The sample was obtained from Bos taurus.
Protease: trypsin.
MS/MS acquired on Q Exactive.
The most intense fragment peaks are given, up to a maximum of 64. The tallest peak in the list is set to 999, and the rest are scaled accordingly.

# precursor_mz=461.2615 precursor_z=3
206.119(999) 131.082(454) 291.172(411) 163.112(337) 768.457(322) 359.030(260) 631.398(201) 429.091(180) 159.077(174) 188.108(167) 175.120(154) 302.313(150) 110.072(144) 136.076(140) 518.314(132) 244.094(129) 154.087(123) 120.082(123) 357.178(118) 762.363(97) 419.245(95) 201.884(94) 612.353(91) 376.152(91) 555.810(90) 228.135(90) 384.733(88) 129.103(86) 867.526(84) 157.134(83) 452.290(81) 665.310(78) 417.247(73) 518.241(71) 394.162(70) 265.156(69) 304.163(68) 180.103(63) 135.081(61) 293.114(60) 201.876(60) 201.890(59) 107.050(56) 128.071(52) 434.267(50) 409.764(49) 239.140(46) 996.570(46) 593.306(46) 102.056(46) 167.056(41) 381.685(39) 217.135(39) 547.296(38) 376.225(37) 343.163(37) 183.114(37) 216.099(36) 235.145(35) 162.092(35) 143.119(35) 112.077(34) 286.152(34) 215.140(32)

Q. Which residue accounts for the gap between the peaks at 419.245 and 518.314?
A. Observed 99.069, residue mass 99.068, matched to valine (V).

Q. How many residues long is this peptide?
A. The peptide has 12 residues.

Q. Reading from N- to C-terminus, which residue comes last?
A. Arginine (R).

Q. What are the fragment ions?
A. {"y1 +R": 175.120, "y3 +LM": 419.245, "y4 +V": 518.314, "y5 +L": 631.398, "y6 +H": 768.457, "y6^2": 384.733, "y7 +V": 867.526, "y7^2": 434.267, "y8 +E": 996.570, "y9^2 +N": 555.810, "y10^2 +L": 612.353, "b2 +SA": 159.077, "y9-NH3^2": 547.296, "a2": 131.082, "internal-NEV": 343.163, "internal-LNE": 357.178, "E immonium": 102.056, "H immonium": 110.072}

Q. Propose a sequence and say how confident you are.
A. SALNEVHLVLMR (99%)

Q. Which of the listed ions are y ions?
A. y1, y3, y4, y5, y6, y7, y8, y9 and y10.

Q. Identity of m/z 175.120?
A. Ion: y1. m/z: 175.120. Corresponds to the last residue (R), charge 1+.